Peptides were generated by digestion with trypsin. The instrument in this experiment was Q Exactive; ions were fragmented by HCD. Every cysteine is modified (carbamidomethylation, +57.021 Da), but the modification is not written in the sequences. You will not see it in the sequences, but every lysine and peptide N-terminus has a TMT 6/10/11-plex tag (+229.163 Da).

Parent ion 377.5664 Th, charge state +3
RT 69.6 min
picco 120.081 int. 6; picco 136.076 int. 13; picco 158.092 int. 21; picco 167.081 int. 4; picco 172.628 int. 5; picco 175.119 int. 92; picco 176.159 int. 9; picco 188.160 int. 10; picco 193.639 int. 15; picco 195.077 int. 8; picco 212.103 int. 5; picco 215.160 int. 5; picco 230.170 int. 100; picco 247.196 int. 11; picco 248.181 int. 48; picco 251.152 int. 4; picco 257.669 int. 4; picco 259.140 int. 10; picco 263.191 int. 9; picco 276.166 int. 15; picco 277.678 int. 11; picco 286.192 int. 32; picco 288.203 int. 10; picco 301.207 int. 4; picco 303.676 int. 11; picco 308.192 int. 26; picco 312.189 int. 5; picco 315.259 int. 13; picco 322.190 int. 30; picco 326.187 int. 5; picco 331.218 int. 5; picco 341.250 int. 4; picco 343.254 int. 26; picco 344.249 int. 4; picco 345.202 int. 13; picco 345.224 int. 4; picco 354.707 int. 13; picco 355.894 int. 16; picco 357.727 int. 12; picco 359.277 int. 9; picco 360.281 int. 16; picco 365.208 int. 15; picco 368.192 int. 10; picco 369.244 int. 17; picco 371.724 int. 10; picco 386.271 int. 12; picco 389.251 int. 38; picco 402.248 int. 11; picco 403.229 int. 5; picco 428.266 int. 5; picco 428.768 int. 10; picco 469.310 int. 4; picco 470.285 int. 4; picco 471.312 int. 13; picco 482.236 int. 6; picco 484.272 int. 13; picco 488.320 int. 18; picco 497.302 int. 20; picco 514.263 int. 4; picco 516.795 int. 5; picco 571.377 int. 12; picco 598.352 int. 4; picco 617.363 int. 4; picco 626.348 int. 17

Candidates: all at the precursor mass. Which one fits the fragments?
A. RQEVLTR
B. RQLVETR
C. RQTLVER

The answer is A, RQEVLTR. b and y ions with a match: 11 for A, 7 for B and 7 for C.

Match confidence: 0.99
Annotation: tag ion = 230.170 | y1+ = 175.119 | y3+ = 389.251 | b3++ = 322.190 | y1-NH3+ = 158.092 | b2-NH3+ = 497.302 | y4+ = 488.320 | b3-NH3+ = 626.348 | y2+ = 276.166 | b1++ = 193.639 | b1+ = 386.271 | b4++ = 371.724 | y2-NH3+ = 259.140 | b5++ = 428.266 | b2++ = 257.669 | y5+ = 617.363